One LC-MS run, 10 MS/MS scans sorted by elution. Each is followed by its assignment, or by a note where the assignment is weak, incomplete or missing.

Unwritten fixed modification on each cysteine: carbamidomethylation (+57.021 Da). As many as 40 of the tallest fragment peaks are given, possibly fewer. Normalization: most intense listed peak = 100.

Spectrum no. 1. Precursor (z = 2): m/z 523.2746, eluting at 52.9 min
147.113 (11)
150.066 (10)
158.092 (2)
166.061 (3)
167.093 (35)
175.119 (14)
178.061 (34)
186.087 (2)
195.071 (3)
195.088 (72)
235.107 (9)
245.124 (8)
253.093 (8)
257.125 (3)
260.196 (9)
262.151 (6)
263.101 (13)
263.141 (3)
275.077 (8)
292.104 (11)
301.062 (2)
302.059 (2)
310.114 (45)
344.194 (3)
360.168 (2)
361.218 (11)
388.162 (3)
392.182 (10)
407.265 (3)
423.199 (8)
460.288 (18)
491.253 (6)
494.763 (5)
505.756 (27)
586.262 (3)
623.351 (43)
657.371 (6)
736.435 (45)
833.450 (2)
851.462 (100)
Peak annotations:
| m/z | ion |
|---|---|
| 175.119 | y1 +R |
| 262.151 | y2 +S |
| 361.218 | y3 +V |
| 460.288 | y4 +V |
| 623.351 | y5 +Y |
| 736.435 | y6 +L |
| 851.462 | y7 +D |
| 494.763 | y8++ +H |
| 195.088 | b2 +GH |
| 310.114 | b3 +D |
| 423.199 | b4 +L |
| 586.262 | b5 +Y |
| 158.092 | y1-NH3 |
| 245.124 | y2-NH3 |
| 344.194 | y3-NH3 |
| 833.450 | y7-H2O |
| 292.104 | b3-H2O |
| 167.093 | a2 |
| 253.093 | internal HD |
| 263.141 | internal YV |
| 392.182 | internal DLY |
| 491.253 | internal DLYV |
Putative peptide: GHDLYVVSR, probability 99%
PTMs: none
Formula: C46H72N14O14
Cleavages seen: 8 of 8
Protein's organism: Bdellovibrio bacteriovorus
Observed mass: 1044.535 Da
Residues whose order the peaks leave open: none

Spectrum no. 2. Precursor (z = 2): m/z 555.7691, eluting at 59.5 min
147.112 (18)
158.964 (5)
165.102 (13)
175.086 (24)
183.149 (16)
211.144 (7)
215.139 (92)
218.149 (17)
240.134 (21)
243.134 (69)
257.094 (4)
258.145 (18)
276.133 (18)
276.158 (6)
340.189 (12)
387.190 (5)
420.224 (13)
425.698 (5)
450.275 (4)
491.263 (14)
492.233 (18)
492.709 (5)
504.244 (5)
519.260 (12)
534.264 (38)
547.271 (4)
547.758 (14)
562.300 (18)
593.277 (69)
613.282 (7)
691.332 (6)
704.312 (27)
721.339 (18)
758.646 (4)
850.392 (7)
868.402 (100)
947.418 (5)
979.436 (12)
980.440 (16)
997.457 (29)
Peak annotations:
| m/z | ion |
|---|---|
| 147.112 | y1 +K |
| 276.158 | y2 +E |
| 492.233 | y4 +SE |
| 593.277 | y5 +T |
| 721.339 | y6 +Q |
| 868.402 | y7 +F |
| 997.457 | y8 +E |
| 243.134 | b2 +LE |
| 258.145 | y2-H2O |
| 387.190 | y3-H2O |
| 704.312 | y6-NH3 |
| 850.392 | y7-H2O |
| 425.698 | y7-H2O++ |
| 979.436 | y8-H2O |
| 980.440 | y8-NH3 |
| 947.418 | b8-NH3 |
| 215.139 | a2 |
| 276.133 | internal FQ |
Putative peptide: LEFQTSEEK, probability 99%
PTMs: none
Formula: C48H75N11O19
Cleavages seen: 7 of 8
Protein's organism: Bdellovibrio bacteriovorus
Observed mass: 1109.524 Da
Residues whose order the peaks leave open: S6-E7

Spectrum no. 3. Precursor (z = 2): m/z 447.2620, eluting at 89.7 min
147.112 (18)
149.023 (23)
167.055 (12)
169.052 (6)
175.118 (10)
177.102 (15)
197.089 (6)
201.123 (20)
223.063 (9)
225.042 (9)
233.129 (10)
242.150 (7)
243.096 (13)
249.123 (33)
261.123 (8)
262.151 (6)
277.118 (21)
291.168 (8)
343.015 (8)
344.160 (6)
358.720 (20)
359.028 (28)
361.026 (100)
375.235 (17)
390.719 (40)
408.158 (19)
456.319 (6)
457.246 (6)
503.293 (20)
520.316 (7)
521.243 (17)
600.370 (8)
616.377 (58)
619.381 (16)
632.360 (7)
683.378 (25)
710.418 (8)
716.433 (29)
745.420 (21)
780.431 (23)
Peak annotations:
| m/z | ion |
|---|---|
| 147.112 | y1 +K |
| 520.316 | y4 +M(ox)LL |
| 683.378 | y5 +Y |
| 780.431 | y6 +P |
| 390.719 | y6++ |
| 521.243 | b4 |
| 456.319 | y4-CH4SO |
| 503.293 | y4-NH3 |
| 619.381 | y5-CH4SO |
| 716.433 | y6-CH4SO |
| 358.720 | y6-CH4SO++ |
| 457.246 | b4-CH4SO |
| 408.158 | internal PYM(ox) |
Putative peptide: LPYM(ox)LLK, probability 99%
PTMs: oxidation on M4
Formula: C43H72N8O10S
Cleavages seen: 5 of 6
Protein's organism: Bdellovibrio bacteriovorus
Observed mass: 892.509 Da
Residues whose order the peaks leave open: none

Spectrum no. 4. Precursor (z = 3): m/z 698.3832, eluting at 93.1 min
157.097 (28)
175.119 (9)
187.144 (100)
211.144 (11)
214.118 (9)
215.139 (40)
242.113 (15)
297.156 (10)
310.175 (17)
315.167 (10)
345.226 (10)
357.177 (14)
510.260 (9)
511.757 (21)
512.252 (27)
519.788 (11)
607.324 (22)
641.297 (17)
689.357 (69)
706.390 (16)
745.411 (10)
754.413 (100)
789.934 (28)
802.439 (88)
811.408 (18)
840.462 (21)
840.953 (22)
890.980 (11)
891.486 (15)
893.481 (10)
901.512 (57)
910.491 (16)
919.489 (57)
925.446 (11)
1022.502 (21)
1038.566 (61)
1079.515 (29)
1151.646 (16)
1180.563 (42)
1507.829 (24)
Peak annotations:
| m/z | ion |
|---|---|
| 175.119 | y1 +R |
| 345.226 | y3 +VA |
| 689.357 | y7 |
| 802.439 | y8 +I |
| 901.512 | y9 +V |
| 1038.566 | y10 +H |
| 519.788 | y10++ |
| 1151.646 | y11 +L |
| 1507.829 | y15 |
| 754.413 | y15++ |
| 789.934 | y16++ +A |
| 840.462 | y17++ +T |
| 890.980 | y18++ +T |
| 919.489 | y19++ +G |
| 157.097 | b2 +VG |
| 745.411 | y15-H2O++ |
| 910.491 | y19-H2O++ |
| 214.118 | internal GVG |
| 315.167 | internal GVGT |
| 357.177 | internal APTS |
| 891.486 | y18++ 13C |
Putative peptide: VGVGTTAPTSALHVIGTGEVAR, probability 99%
PTMs: none
Formula: C90H153N27O30
Cleavages seen: 13 of 21
Protein's organism: Bdellovibrio bacteriovorus
Observed mass: 2092.128 Da
Residues whose order the peaks leave open: V1-G2, P8-A11, G16-E19, V20-A21
Another precursor seems to contribute: TITGPNGLMAEYK (2+), giving b2 215.139, y2 310.175, y5 641.297, y8 925.446, y9 1022.502, y10 1079.515, y11 1180.563

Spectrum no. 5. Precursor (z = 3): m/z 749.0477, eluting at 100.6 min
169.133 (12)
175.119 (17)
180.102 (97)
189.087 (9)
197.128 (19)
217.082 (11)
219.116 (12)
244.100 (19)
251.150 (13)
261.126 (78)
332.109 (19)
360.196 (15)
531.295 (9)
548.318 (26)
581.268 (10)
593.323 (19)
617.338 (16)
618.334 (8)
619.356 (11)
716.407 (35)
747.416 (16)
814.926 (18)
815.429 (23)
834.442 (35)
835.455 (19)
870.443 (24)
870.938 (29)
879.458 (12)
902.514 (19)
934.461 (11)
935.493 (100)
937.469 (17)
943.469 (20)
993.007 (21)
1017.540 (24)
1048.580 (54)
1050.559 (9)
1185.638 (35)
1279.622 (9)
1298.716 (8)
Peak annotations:
| m/z | ion |
|---|---|
| 175.119 | y1 +R |
| 548.318 | y4 +PYL |
| 619.356 | y5 +A |
| 747.416 | y7 +GA |
| 834.442 | y8 +S |
| 935.493 | y9 +T |
| 1048.580 | y10 +I |
| 1185.638 | y11 +H |
| 593.323 | y11++ |
| 1298.716 | y12 +L |
| 814.926 | y16++ |
| 943.469 | y18++ +EQ |
| 993.007 | y19++ +V |
| 261.126 | b2 +LM(ox) |
| 360.196 | b3 +V |
| 531.295 | y4-NH3 |
| 870.443 | y17-NH3++ |
| 934.461 | y18-H2O++ |
| 197.128 | b2-CH4SO |
| 189.087 | internal TS |
| 251.150 | internal LH |
| 815.429 | y16++ 13C |
| 870.938 | y17-NH3++ 13C |
Putative peptide: LM(ox)VEQGASDLHITSGAAPYLR, probability 99%
PTMs: oxidation on M2
Formula: C97H157N27O32S
Cleavages seen: 12 of 20
Observed mass: 2244.121 Da
Residues whose order the peaks leave open: L1-M2, E4-Q5, G6-D9, G15-A16, P18-L20
Another precursor seems to contribute: SEDFDSVVNTNLR (2+), giving b2 217.082, b3 332.109, y5 617.338, y6 716.407, y11 1279.622

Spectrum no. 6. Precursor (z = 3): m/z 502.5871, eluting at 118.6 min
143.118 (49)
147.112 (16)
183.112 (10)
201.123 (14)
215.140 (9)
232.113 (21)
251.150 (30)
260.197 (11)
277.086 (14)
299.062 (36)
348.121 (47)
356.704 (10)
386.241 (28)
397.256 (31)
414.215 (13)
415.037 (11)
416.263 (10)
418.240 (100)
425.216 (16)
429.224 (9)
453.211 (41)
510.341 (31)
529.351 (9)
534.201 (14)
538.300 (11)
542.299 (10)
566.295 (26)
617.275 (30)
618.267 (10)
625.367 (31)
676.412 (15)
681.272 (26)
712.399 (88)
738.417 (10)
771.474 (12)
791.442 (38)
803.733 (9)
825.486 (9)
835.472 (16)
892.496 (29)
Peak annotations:
| m/z | ion |
|---|---|
| 147.112 | y1 +K |
| 260.197 | y2 +L |
| 397.256 | y3 +H |
| 510.341 | y4 +I |
| 625.367 | y5 +D |
| 712.399 | y6 +S |
| 356.704 | y6++ |
| 825.486 | y7 +I |
| 277.086 | b2 +M(ox)E |
| 348.121 | b3 +A |
| 534.201 | b4 +W |
| 681.272 | b5 +F |
| 617.275 | b5-CH4SO |
| 453.211 | internal SDIH |
Putative peptide: M(ox)EAWFISDIHLK, probability 50% or M(ox)EAWFLSDIHLK, probability 50%
Leucine and isoleucine cannot be told apart here.
Observed mass: 1504.739 Da

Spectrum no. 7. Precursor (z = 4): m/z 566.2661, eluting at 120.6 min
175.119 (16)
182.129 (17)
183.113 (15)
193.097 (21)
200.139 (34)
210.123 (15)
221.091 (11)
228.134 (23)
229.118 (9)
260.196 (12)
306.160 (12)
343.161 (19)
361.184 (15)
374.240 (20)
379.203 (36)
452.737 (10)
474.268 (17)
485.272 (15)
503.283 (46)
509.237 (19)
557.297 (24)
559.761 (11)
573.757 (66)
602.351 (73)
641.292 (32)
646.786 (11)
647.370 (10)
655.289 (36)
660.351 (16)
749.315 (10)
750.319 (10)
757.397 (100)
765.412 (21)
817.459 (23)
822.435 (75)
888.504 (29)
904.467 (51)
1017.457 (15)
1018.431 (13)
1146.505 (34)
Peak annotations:
| m/z | ion |
|---|---|
| 260.196 | y2 +LK |
| 374.240 | y3 +N |
| 503.283 | y4 +E |
| 602.351 | y5 +V |
| 765.412 | y6 +Y |
| 822.435 | y7 +G |
| 1017.457 | b8 |
| 509.237 | b8++ |
| 1146.505 | b9 +E |
| 573.757 | b9++ |
| 655.289 | b10++ +Y |
| 749.315 | b12++ +MG |
| 485.272 | y4-H2O |
| 193.097 | internal GY-CO |
| 200.139 | internal NL-CO |
| 221.091 | internal GY |
| 228.134 | internal NL |
| 229.118 | internal LD |
| 343.161 | internal VEN |
Putative peptide: KDERLDMEEYMGYVENLK, probability 99%
PTMs: none
Formula: C97H152N24O34S2
Cleavages seen: 9 of 17
Protein's organism: Bdellovibrio bacteriovorus
Observed mass: 2261.035 Da
Residues whose order the peaks leave open: K1-E8, L17-K18

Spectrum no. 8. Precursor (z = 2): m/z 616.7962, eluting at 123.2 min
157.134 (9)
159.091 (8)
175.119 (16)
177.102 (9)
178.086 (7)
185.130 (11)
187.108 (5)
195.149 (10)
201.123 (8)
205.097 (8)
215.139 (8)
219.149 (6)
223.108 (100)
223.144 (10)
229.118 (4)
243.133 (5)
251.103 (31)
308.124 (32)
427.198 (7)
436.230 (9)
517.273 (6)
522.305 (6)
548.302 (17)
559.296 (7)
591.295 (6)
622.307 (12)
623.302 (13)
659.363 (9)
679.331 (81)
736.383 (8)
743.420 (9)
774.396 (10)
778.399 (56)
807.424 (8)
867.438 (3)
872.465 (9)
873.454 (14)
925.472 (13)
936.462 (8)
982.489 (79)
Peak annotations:
| m/z | ion |
|---|---|
| 175.119 | y1 +R |
| 436.230 | y3 +NF |
| 622.307 | y4 +W |
| 679.331 | y5 +G |
| 778.399 | y6 +V |
| 925.472 | y7 +F |
| 982.489 | y8 +G |
| 251.103 | b2 +SY |
| 308.124 | b3 +G |
| 223.108 | a2 |
| 177.102 | internal GF-CO |
| 205.097 | internal GF |
| 159.091 | immonium W |
Putative peptide: SYGFVGWNFR, probability 99%
PTMs: none
Formula: C60H77N15O14
Cleavages seen: 7 of 9
Observed mass: 1231.578 Da
Residues whose order the peaks leave open: S1-Y2, N8-F9

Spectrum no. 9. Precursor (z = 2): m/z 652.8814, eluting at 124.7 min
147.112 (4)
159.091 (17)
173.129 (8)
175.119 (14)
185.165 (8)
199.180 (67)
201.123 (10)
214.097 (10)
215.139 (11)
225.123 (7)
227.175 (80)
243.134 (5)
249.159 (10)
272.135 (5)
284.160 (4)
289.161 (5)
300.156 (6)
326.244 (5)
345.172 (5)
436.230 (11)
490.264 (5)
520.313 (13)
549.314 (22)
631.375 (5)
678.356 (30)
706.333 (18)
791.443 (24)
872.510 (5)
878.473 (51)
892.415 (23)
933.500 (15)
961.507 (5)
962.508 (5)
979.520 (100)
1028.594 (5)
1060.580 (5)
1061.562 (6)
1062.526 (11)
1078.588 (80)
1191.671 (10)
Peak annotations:
| m/z | ion |
|---|---|
| 175.119 | y1 +R |
| 289.161 | y2 +N |
| 436.230 | y3 +F |
| 549.314 | y4 +L |
| 678.356 | y5 +E |
| 791.443 | y6 +I |
| 878.473 | y7 +S |
| 979.520 | y8 +T |
| 490.264 | y8++ |
| 1078.588 | y9 +V |
| 1191.671 | y10 +L |
| 227.175 | b2 +IL |
| 326.244 | b3 +V |
| 272.135 | y2-NH3 |
| 961.507 | y8-H2O |
| 1060.580 | y9-H2O |
| 1061.562 | y9-NH3 |
| 199.180 | a2 |
| 173.129 | internal VT-CO |
| 201.123 | internal VT |
| 962.508 | y8-H2O 13C |
Putative peptide: ILVTSIELFNR, probability 99%
PTMs: none
Formula: C60H101N15O17
Cleavages seen: 10 of 10
Protein's organism: Bdellovibrio bacteriovorus
Observed mass: 1303.748 Da
Residues whose order the peaks leave open: none
Another precursor seems to contribute: ELGLWSELSDR (2+), giving b2 243.134, b3 300.156, y6 706.333, y7 892.415, y9 1062.526

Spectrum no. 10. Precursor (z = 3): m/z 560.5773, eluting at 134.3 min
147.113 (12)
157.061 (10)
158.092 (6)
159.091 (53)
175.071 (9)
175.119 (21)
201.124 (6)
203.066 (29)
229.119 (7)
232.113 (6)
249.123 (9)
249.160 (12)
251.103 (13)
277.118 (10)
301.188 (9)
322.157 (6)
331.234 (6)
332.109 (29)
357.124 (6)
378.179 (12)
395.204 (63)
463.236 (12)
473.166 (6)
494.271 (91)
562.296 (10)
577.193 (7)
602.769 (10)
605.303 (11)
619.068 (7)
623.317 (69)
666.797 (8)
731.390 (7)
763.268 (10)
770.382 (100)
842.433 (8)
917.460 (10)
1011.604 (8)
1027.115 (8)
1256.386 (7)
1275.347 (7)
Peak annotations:
| m/z | ion |
|---|---|
| 175.119 | y1 +R |
| 395.204 | y3 +GY |
| 494.271 | y4 +V |
| 623.317 | y5 +E |
| 770.382 | y6 +F |
| 203.066 | b2 +SD |
| 332.109 | b3 +E |
| 577.193 | b5 +MN |
| 763.268 | b6 +W |
| 158.092 | y1-NH3 |
| 378.179 | y3-NH3 |
| 605.303 | y5-H2O |
| 175.071 | a2 |
| 201.124 | internal EV-CO |
| 229.119 | internal EV |
| 249.123 | internal FE-CO |
| 277.118 | internal FE |
| 159.091 | immonium W |
Putative peptide: SDEMNWFFEVGYR, probability 99%
PTMs: none
Formula: C77H102N18O23S
Cleavages seen: 9 of 12
Protein's organism: Bdellovibrio bacteriovorus
Observed mass: 1678.710 Da
Residues whose order the peaks leave open: S1-D2, M4-N5, G11-Y12

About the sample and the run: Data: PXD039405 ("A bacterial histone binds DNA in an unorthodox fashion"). Recorded for this sample: organism: Bdellovibrio bacteriovorus; material: cells; extract: whole cell extract; method: Q Exactive, HCD, 120 min gradient. Digested with trypsin. The fragmentation method was HCD.